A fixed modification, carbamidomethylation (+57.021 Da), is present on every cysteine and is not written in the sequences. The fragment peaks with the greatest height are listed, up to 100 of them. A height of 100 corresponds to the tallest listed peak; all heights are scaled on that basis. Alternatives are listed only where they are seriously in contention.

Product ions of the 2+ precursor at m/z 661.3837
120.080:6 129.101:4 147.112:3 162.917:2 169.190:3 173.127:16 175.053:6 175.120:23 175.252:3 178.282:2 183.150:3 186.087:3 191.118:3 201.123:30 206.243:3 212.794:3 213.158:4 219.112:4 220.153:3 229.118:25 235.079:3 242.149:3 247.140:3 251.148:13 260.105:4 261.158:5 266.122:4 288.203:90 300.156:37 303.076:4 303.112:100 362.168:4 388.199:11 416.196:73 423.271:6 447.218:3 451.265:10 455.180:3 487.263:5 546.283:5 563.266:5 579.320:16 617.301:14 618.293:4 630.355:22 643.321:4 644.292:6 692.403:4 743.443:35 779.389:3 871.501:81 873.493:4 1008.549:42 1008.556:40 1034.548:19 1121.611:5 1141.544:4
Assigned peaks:
175.120,y1+
288.203,y2+
630.355,y5+
743.443,y6+
871.501,y7+
1008.556,y8+
201.123,b2+
451.265,b4+
579.320,b5+
692.403,b6+
1034.548,b9+
173.127,a2+
423.271,a4+
213.158,int IV
229.118,int DI
242.149,int QI
251.148,int LH
266.122,int HQ
Best hit: SLLHQIVQDIR
ID confidence: high
Elemental formula: C58H100N18O17
Precursor mass error: +1.1 ppm
Intensity explained: 52%
Bond coverage: 7 of 10
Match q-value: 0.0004
From protein: DNA polymerase delta subunit 3 (LOC113496329, A0A7E5VSL5)
Taxon: Trichoplusia ni
Neutral mass: 1320.753 Da
Order not fixed by the main ion series: S1-L2, V7-D9

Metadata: Species in the dataset: Spodoptera frugiperda and Trichoplusia ni. The sample: strain: High Five; material: cells; extract: tryptic peptides, high pH reversed-phase prefractionated; method: MaxQuant Andromeda peak list, HCD FTMS. The proteins underwent trypsin digestion. The peak lists were processed by MaxQuant, which moves fragments of known charge to their 1+ m/z.